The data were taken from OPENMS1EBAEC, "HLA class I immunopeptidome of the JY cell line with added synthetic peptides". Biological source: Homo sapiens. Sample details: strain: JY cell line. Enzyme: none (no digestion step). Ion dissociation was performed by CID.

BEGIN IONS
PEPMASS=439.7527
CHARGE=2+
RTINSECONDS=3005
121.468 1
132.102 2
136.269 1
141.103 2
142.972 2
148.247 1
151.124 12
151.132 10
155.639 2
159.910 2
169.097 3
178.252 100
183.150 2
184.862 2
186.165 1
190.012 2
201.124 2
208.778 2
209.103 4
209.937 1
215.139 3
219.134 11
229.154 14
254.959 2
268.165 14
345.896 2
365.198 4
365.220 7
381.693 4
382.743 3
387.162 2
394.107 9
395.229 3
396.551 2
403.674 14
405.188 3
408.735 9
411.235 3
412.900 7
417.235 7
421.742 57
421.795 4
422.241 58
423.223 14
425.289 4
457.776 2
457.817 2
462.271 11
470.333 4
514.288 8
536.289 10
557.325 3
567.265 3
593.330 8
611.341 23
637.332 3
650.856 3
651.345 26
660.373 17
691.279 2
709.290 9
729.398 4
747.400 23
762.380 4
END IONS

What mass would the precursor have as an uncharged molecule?
877.491 Da, where the mass equals 2 times (m/z − 1.00728).

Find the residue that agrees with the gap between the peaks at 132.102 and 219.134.
It works out to 87.032, which fits serine (S) (residue mass 87.032).

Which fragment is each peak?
{"132.102": "y1 +L", "219.134": "y2 +S", "417.235": "y4 +PT", "514.288": "y5 +P", "611.341": "y6 +P", "169.097": "b2 +AP", "268.165": "b3 +V", "365.220": "b4 +P", "462.271": "b5 +P", "660.373": "b7 +PT", "747.400": "b8 +S", "201.124": "y2-H2O", "593.330": "y6-H2O", "729.398": "b8-H2O", "141.103": "a2"}

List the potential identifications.
APVPPPTSL
Chance of being right: 0.99

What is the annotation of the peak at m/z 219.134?
Assignment for m/z 219.134: y2, i.e. the last 2 residues (SL), charge 1+.